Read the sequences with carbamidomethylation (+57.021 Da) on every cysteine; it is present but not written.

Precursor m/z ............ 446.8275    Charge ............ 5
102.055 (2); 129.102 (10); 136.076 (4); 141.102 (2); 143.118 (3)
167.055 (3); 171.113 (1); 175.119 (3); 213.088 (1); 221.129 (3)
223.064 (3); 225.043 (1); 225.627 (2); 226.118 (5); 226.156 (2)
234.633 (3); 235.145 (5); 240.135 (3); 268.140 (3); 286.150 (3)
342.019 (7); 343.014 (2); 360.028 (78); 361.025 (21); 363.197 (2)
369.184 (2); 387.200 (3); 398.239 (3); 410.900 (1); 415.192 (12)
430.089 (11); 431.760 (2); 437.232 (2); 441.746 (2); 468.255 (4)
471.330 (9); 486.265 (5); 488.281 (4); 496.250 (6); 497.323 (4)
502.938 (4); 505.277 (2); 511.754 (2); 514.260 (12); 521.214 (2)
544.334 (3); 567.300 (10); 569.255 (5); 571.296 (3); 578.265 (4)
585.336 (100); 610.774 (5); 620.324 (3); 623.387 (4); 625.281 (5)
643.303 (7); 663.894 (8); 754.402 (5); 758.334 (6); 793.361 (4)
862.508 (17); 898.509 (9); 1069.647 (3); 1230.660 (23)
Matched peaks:
175.119: y1
488.281: y4
585.336: y5
898.509: y8
286.150: b2
415.192: b3
514.260: b4
643.303: b5
268.140: b2-H2O
496.250: b4-H2O
102.055: a1
387.200: a3
486.265: a4
Assignment: EREVEM(ox)GKEDLANKPEAIR (good, 90%)
Modified residues: oxidation on M6
Elemental formula: C92H156N28O34S
Theoretical neutral mass: 2229.1059 Da
Precursor error: -2.2 ppm
Intensity explained: 34%
Bond coverage: 8 of 18
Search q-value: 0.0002
Precursor neutral mass: 2229.101 Da
Order not fixed by the main ion series: E1-R2, M6-L11, A12-K14, E16-I18

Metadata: Biological source: Chlamydomonas reinhardtii. Sample details: material: cells, membrane-enriched pellet; treatment: UV-B; time: 16 h; medium: High Salt Medium. Protease used: trypsin. Spectra from Q Exactive HF.